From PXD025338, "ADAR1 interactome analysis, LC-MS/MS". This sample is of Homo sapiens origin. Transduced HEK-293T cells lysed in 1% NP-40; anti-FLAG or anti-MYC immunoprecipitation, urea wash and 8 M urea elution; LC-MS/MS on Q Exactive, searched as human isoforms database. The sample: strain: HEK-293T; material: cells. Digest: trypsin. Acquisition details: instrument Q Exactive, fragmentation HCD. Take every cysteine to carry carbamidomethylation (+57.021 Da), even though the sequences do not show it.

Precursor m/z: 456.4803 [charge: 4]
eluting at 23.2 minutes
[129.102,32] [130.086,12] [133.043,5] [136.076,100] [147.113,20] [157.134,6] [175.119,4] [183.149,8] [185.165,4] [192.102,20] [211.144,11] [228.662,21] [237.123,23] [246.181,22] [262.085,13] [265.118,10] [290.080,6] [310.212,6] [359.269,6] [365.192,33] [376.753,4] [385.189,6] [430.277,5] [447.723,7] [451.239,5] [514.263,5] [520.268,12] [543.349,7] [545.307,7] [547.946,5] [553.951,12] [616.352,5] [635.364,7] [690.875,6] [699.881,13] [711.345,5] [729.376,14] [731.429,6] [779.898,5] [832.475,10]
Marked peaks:
147.113	y1 +K
246.181	y2 +V
359.269	y3 +I
228.662	y4^2+ +P
543.349	y5 +S
731.429	y7 +ST
832.475	y8 +T
635.364	y12^2+
699.881	y13^2+ +E
779.898	y14^2+ +C
520.268	y14^3+
553.951	y15^3+ +T
265.118	b2 +YT
129.102	y1-H2O
130.086	y1-NH3
690.875	y13-H2O^2+
237.123	a2
183.149	internal-PI-CO
211.144	internal-PI
262.085	internal-TC
290.080	internal-CE
310.212	internal-PIV
133.043	imm C(cam)
136.076	imm Y
Best match: YTCEATHKTSTSPIVK 0.99
Modifications: only the fixed ones
Calculated mass: 1821.8931 Da
Error: -0.6 ppm
Explained intensity: 73%
Bonds covered: 11 of 15
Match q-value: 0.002
Precursor neutral mass: 1821.892 Da